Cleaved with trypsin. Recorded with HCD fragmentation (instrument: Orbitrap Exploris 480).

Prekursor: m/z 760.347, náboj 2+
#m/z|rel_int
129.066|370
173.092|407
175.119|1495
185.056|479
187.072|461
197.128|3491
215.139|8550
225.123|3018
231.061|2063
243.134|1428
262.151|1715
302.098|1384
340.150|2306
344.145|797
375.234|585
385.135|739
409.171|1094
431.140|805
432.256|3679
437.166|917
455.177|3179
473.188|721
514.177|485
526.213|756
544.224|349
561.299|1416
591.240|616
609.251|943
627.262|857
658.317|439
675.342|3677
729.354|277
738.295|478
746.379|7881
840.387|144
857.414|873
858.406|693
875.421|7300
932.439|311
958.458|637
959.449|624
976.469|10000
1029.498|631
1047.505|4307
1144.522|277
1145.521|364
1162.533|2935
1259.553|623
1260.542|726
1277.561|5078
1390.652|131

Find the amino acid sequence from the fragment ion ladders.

Neutral precursor mass: 1518.679 Da, from m/z 760.347 at charge 2+.

From the C-terminus, the y series, with water plus one proton (19.018) as its origin:
y1 175.119: +156.101 = R
y2 262.151: +87.032 = S
y3 375.234: +113.083 = L/I
y4 432.256: +57.022 = G
y5 561.299: +129.043 = E
y6 675.342: +114.043 = N
y7 746.379: +71.037 = A
y8 875.421: +129.042 = E
y9 976.469: +101.048 = T
y10 1047.505: +71.036 = A
y11 1162.533: +115.028 = D
y12 1277.561: +115.028 = D
y13 1390.652: +113.091 = L/I
Final y -> MH+: 129.03 = E

The b series is read from the N-terminus and starts from a proton (1.007):
b2 243.134: +242.127 = maybe E + L/I, or K + N; order not shown
b4 473.188: +230.054 = a gap consistent with D + D
b5 544.224: +71.036 = A

The sequence assigned to this spectrum is ELDDATEANEGLSR, and its computed mass is 1518.680 Da. The ladders do not distinguish L from I.

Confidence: confident
Annotated peaks:
- y_1, 175.119
- y_2, 262.151
- y_3, 375.234
- y_4, 432.256
- y_5, 561.299
- y_6, 675.342
- y_7, 746.379
- y_8, 875.421
- y_9, 976.469
- y_10, 1047.505
- y_11, 1162.533
- y_12, 1277.561
- y_13, 1390.652
- b_2, 243.134
- b_4, 473.188
- b_5, 544.224
- y_6-NH3, 658.317
- y_7-NH3, 729.354
- y_8-H2O, 857.414
- y_9-H2O, 958.458
- y_9-NH3, 959.449
- y_10-H2O, 1029.498
- y_11-H2O, 1144.522
- y_12-H2O, 1259.553
- y_12-NH3, 1260.542
- b_2-H2O, 225.123
- b_3-H2O, 340.150
- b_4-H2O, 455.177
- b_5-H2O, 526.213
- b_6-H2O, 627.262
- a_2, 215.139
- int AT, 173.092
- int DA, 187.072
- int DD, 231.061
- int DDA, 302.098
- int LDD, 344.145
- y_11-H2O 13C, 1145.521